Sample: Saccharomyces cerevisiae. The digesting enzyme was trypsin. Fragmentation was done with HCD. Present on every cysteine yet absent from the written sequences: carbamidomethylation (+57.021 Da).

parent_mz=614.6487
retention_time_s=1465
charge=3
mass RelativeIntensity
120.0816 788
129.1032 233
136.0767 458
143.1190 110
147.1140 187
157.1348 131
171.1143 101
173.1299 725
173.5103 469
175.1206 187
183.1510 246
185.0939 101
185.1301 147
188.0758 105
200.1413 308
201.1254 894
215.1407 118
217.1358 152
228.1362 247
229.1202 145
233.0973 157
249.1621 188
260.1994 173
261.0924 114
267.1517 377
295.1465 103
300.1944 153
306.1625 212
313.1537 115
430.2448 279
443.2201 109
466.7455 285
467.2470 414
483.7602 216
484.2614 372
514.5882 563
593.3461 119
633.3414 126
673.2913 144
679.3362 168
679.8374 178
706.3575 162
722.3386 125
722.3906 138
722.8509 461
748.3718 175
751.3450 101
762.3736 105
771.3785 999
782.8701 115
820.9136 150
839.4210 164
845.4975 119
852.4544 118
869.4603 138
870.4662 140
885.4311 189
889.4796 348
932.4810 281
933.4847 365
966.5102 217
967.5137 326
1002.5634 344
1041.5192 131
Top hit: LAAQIFGSYNAFEPASR (60%)
Fragment assignments:
y1: 175.1206
y4: 430.2448
y6: 706.3575
b2: 185.1301
b9-H2O: 933.4847
a2: 157.1348
imm(F): 120.0816
imm(Y): 136.0767